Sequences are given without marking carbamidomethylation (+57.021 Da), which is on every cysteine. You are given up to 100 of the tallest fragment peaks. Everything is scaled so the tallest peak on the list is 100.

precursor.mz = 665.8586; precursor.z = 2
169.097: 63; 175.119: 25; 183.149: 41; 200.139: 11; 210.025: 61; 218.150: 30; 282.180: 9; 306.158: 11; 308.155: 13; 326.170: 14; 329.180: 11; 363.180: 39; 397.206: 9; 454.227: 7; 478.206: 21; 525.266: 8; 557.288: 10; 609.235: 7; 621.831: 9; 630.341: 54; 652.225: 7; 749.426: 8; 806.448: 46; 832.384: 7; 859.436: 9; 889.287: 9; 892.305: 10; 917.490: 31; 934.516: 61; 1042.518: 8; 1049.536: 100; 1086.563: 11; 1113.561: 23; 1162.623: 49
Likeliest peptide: APIDQGFRVEAK
Match confidence: 0.99
Modified residues: none; Elemental formula: C59H95N17O18; Calculated mass: 1329.7041 Da; Mass error: -1.1 ppm; Explained intensity: 66%; Bond coverage: 7 of 11; Protein: Venom factor isoform X1 (LOC106592053, A0ABM3DZ83); Neutral mass: 1329.703 Da; Order taken from the database: F7-E10, A11-K12
What each peak is: b2 at 169.10; y2-H2O at 200.14; y2 at 218.15; b3 at 282.18; PID internal at 326.17; y3-H2O at 329.18; b4 at 397.21; PIDQ internal at 454.23; b5 at 525.27; b10++ at 557.29; y11-NH3++ at 621.83; y11++ at 630.34; y6 at 749.43; y7 at 806.45; y8-NH3 at 917.49; y8 at 934.52; y9 at 1049.54; b10 at 1113.56; y10 at 1162.62

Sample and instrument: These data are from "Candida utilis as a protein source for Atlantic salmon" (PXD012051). The analysed material came from Salmo salar. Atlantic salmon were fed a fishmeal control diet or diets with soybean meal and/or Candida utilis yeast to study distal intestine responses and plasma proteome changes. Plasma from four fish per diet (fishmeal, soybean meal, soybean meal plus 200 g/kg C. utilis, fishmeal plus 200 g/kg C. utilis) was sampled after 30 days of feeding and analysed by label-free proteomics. The sample: material: blood plasma. Digest: trypsin. Acquisition was done on Q Exactive.